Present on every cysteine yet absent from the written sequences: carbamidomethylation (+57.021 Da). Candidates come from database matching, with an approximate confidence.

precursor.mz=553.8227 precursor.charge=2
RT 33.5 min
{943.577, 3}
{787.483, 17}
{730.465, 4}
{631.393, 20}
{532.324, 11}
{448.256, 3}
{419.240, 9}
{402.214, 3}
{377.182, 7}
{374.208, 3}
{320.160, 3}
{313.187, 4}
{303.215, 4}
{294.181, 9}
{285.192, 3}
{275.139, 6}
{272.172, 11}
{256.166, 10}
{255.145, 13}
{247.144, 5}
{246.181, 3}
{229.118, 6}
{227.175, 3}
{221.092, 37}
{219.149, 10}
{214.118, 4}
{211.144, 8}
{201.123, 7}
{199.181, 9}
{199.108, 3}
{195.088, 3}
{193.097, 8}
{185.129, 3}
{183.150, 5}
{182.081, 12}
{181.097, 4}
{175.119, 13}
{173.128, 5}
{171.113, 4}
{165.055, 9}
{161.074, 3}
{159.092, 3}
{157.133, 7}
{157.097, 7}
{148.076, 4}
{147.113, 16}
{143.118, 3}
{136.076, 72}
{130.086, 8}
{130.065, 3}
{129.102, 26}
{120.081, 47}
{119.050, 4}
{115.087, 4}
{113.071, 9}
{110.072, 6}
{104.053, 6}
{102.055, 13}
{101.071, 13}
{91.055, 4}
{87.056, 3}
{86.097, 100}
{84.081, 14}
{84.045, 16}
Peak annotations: y1 +R 175.119, y2 +P 272.172, y3 +F 419.240, y4 +L 532.324, y5 +V 631.393, y6 +V 730.465, y7 +G 787.483, y9 +GV 943.577, b2 +YG 221.092, b3 +V 320.160, b4 +G 377.182, y2-NH3 255.145, y3-NH3 402.214, a2 193.097, int(GV-CO) 129.102, int(GV) 157.097, int(GVG) 214.118, int(VGV) 256.166, int(GVGV) 313.187, immonium L/I 86.097, immonium F 120.081, immonium Y 136.076
Hits:
1) YGVGVVLFPR [0.99]
Molecular formula: C54H83N13O12
Calculated monoisotopic mass: 1105.6284 Da
Precursor error: +2.2 ppm
Share of listed intensity explained: 61%
Cleavages seen: 9 of 9
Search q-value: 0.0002
Measured neutral mass: 1105.631 Da
Order taken from the database: none

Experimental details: Sample species: Vibrio anguillarum. Enzyme used for proteolysis: trypsin. Fragmentation by HCD; spectra measured on Q Exactive.